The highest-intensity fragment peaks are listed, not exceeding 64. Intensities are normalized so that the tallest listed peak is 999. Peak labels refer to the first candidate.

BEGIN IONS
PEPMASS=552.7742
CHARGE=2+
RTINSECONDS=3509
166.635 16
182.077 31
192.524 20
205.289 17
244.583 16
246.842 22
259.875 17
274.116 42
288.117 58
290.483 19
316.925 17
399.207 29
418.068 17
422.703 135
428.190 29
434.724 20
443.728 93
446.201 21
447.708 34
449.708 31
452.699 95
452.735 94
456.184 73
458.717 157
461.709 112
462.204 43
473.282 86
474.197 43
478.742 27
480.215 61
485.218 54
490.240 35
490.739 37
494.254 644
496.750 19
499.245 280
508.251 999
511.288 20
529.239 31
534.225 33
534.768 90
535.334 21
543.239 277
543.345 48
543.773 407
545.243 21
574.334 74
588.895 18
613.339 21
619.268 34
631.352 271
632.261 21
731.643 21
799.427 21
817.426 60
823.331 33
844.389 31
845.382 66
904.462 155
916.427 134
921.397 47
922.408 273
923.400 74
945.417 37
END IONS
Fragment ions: 508.25 b10 2+, 543.77 prec-H2O 2+, 499.25 b10-H2O 2+, 631.35 y7, 458.72 b9 2+, 904.46 y9, 916.43 b9, 452.74 y9 2+, 443.73 y9-H2O 2+, 473.28 y5, 574.33 y6, 456.18 b4-H2O, 845.38 b8, 817.43 y8, 288.12 b3, 474.20 b4, 274.12 SW internal, 449.71 b9-H2O 2+, 613.34 y7-H2O, 446.20 a4, 632.26 b6, 799.43 y8-H2O
Peptide call: AESWGTGRAVA - 0.99
Elemental formula: C47H73N15O16
Error: -1.9 ppm
Share of listed intensity explained: 55%
Bond coverage: 8 of 10
Protein: Large ribosomal subunit protein uL4 (RPL4, P36578)
Protein positions: 64-74
Organism: Homo sapiens
Stretches of unproven order: A1-E2, G7-R8

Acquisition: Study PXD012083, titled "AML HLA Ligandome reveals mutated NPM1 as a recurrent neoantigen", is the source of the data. The sample material stems from Homo sapiens. Keep in mind that nobody digested this sample with a protease before measuring it. Fragmentation mode: CID.